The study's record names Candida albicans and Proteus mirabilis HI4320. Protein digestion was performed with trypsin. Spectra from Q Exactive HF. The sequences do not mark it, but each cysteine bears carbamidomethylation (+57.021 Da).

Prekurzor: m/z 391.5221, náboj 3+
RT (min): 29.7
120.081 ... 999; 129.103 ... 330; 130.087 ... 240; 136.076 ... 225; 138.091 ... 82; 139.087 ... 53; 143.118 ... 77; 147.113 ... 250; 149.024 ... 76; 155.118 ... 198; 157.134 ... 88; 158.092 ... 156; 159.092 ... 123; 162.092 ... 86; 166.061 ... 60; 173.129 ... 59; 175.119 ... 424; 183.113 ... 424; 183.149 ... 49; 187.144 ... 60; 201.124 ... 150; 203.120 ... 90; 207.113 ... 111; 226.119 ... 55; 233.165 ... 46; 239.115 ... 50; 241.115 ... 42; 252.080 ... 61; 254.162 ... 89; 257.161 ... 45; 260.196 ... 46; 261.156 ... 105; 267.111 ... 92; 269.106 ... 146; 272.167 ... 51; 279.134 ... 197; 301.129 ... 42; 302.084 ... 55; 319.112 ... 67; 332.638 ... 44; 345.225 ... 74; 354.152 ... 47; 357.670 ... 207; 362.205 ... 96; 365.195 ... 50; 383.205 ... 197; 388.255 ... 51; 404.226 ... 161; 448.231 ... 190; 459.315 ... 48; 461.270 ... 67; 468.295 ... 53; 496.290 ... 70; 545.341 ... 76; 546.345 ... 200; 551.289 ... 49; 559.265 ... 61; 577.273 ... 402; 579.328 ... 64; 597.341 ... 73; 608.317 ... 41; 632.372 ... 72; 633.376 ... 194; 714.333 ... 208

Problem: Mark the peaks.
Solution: 158.092 = y1-NH3; 159.092 = immonium W; 175.119 = y1; 201.124 = a2; 357.670 = y5++; 448.231 = y3; 559.265 = y4-H2O; 577.273 = y4; 714.333 = y5

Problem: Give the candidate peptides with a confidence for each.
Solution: EVVMHESWR [99%]
Further peaks fit a co-eluting peptide: RPEITLVTNK (3+), giving 147.113 = y1; 254.162 = b2; 261.156 = y2; 362.205 = y3; 383.205 = b3; 461.270 = y4; 496.290 = b4